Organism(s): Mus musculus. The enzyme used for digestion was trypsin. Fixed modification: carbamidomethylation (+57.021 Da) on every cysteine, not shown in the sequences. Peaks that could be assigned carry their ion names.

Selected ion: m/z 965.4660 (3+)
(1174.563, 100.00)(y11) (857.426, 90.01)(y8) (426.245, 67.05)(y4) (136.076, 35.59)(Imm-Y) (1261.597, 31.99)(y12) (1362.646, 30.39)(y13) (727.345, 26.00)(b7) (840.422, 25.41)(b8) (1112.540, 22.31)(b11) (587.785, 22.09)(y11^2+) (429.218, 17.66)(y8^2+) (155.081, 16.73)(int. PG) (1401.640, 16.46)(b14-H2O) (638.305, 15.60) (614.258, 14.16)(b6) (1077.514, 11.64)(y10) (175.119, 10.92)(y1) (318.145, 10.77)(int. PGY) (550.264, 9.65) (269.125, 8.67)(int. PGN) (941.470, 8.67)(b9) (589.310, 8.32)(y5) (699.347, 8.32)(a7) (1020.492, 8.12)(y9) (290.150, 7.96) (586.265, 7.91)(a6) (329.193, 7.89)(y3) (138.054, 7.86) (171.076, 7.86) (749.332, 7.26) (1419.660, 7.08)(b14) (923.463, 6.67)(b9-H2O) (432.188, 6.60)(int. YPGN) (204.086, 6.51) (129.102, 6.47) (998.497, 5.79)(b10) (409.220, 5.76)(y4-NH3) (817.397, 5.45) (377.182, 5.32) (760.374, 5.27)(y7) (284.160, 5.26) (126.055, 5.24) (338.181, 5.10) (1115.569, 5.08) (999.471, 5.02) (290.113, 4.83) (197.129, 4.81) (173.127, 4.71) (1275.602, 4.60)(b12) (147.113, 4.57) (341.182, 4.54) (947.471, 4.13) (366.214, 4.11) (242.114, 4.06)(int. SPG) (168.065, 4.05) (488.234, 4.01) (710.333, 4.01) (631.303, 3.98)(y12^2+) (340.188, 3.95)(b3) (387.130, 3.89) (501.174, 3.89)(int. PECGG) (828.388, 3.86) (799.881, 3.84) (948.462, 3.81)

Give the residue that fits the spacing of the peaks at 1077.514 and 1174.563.
gap=97.049; residue=proline (P); residue mass=97.053

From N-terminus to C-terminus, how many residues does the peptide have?
Number of residues: 28.

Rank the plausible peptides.
#1 LPECGGILTGNYGSITSPGYPGNYPPGR [very high, 98%]

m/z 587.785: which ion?
Peak m/z 587.785 -> y11^2+: the last 11 residues (PGYPGNYPPGR), charge 2+.

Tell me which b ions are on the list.
b3, b6, b7, b8, b9, b10, b11, b12 and b14.